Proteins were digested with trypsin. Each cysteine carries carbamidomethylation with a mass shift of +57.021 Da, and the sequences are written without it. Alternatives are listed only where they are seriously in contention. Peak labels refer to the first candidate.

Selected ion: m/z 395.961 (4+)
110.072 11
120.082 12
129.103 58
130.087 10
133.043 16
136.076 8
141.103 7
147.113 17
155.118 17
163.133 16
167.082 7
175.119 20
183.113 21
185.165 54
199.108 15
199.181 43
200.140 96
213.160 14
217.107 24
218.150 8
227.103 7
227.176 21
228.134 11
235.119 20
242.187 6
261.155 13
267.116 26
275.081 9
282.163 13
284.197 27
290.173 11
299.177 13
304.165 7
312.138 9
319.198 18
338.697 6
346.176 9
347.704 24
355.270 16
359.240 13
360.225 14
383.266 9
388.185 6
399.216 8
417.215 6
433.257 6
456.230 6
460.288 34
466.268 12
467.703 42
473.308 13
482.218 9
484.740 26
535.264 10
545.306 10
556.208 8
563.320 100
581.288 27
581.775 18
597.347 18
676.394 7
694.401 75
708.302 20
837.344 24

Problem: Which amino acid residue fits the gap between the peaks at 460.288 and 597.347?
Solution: Spacing 137.059 -> histidine (H), residue mass 137.059.

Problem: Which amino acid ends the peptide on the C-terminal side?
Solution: The residue is arginine (R).

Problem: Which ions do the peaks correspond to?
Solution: 110.072 = Imm-H | 133.043 = Imm-C(cam) | 175.119 = y1+ | 199.181 = a2+ | 227.176 = b2+ | 275.081 = int(GGC) | 284.197 = b3+ | 290.173 = y5-H2O++ | 299.177 = y5++ | 338.697 = y6-H2O++ | 347.704 = y6++ | 355.270 = a4+ | 359.240 = y3+ | 383.266 = b4+ | 456.230 = y8++ | 460.288 = y4+ | 484.740 = y9++ | 535.264 = y10++ | 597.347 = y5+ | 676.394 = y6-H2O+ | 694.401 = y6+

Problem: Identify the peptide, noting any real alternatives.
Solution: IIGVETGGCPHTAIR, 0.99

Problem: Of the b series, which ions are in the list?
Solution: b2, b3 and b4.

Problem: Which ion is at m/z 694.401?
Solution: The peak at m/z 694.401 comes from y6+, that is, the last 6 residues (PHTAIR), charge 1+.

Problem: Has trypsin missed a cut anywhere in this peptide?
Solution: The peptide contains none.